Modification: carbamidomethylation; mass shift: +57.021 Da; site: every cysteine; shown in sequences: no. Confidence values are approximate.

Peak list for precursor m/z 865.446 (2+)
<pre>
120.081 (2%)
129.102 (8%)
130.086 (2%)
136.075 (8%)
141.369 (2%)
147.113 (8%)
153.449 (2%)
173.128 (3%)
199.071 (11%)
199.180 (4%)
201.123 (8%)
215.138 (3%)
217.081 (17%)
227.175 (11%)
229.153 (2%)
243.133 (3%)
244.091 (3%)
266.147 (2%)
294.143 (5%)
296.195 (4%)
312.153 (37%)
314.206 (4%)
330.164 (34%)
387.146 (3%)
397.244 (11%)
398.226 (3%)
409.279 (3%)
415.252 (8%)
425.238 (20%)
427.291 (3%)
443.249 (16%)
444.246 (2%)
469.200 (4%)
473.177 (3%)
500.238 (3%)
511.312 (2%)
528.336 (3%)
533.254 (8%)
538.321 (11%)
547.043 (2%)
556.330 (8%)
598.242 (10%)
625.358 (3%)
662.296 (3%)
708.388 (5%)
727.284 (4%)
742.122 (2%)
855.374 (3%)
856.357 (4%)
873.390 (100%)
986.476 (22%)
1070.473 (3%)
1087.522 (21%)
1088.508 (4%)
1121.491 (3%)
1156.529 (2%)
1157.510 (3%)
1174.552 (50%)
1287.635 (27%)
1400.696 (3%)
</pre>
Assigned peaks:
| m/z | ion |
|---|---|
| 147.113 | y1 |
| 533.254 | y4 |
| 662.296 | y5 |
| 873.390 | y7 |
| 986.476 | y8 |
| 1087.522 | y9 |
| 1174.552 | y10 |
| 1287.635 | y11 |
| 217.081 | b2 |
| 330.164 | b3 |
| 443.249 | b4 |
| 556.330 | b5 |
| 129.102 | y1-H2O |
| 130.086 | y1-NH3 |
| 855.374 | y7-H2O |
| 856.357 | y7-NH3 |
| 199.071 | b2-H2O |
| 312.153 | b3-H2O |
| 425.238 | b4-H2O |
| 538.321 | b5-H2O |
| 625.358 | b6-H2O |
| 415.252 | a4 |
| 528.336 | a5 |
| 173.128 | internal-SI-CO |
| 199.180 | internal-IL-CO |
| 201.123 | internal-SI |
| 215.138 | internal-TL |
| 227.175 | internal-IL |
| 244.091 | internal-NE |
| 296.195 | internal-SIL-H2O |
| 314.206 | internal-SIL |
| 427.291 | internal-SILL |
| 469.200 | internal-PNEQ |
| 598.242 | internal-PNEQE |
| 727.284 | internal-PNEQEE |
Suggested sequence: ESILLSTLPNEQEEK
How sure: 0.99
Theoretical neutral mass: 1728.8782 Da | Explained intensity: 85% | Bonds covered: 10 of 14 | Protein: CCAAT-binding factor domain-containing protein (DDB_G0275403, Q553S0) | Precursor neutral mass: 1728.877 Da | Stretches of unproven order: E1-S2, P9-N10, Q12-E14

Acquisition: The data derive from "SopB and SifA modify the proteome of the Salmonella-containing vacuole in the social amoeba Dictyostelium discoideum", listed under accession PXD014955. The study's record names Dictyostelium discoideum and Salmonella enterica subsp. enterica serovar Typhimurium str. 14028S. Sample conditions: fraction: gel slice 4. Proteins were subjected to digestion with trypsin. Peptides were fragmented with HCD and the spectra were recorded on Q Exactive.